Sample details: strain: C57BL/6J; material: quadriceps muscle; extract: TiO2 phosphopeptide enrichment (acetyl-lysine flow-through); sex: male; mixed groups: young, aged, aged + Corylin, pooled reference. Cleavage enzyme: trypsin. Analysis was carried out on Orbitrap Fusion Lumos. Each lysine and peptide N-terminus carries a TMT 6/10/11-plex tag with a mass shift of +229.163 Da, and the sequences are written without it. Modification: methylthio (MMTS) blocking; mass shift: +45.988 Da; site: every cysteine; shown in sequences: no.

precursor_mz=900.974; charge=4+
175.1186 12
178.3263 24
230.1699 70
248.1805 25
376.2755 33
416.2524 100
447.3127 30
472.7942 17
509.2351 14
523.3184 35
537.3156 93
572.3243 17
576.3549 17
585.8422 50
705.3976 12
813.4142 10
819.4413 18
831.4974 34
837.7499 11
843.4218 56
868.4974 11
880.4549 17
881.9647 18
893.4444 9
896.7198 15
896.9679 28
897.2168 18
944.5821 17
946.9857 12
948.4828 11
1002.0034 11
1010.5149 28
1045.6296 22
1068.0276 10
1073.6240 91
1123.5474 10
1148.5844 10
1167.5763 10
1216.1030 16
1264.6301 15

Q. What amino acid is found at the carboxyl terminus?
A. K (lysine).

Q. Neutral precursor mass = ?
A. 3599.867 Da, the result of (m/z minus 1.00728) times 4.

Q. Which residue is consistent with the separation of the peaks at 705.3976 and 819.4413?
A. That is a gap of 114.0437, so it matches asparagine (N) (residue mass 114.0429).

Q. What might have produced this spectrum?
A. KEDLEPPAQDQEAKEQEENEEAK
Assignment confidence: firm, 99%

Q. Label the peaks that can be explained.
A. whole tag = 230.17; y1+ = 376.28; b3++ = 416.25; y2+ = 447.31; b4++ = 472.79; PPAQD internal = 509.24; b5++ = 537.32; y3+ = 576.35; b6++ = 585.84; y4+ = 705.40; y5+ = 819.44; b3+ = 831.50; y18+++ = 843.42; y11++ = 881.96; precursor-NH3++++ = 896.72; precursor-NH3++++ isotope = 896.97; precursor-NH3++++ 2nd isotope = 897.22; b4+ = 944.58; b13-NH3++ = 946.99; y6+ = 948.48; y13-NH3++ = 1002.00; y13++ = 1010.51; a5+ = 1045.63; y14++ = 1068.03; b5+ = 1073.62; y15-NH3++ = 1123.55; y16++ = 1167.58; y17++ = 1216.10; y18++ = 1264.63

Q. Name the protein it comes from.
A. Gamma-synuclein (Sncg, Q9Z0F7), residues 97 to 119.

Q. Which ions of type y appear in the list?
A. y1, y2, y3, y4, y5, y6, y11, y13, y14, y16, y17 and y18.

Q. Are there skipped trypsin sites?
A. 2 skipped, after K1 and K14.

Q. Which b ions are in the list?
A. b3, b4, b5 and b6.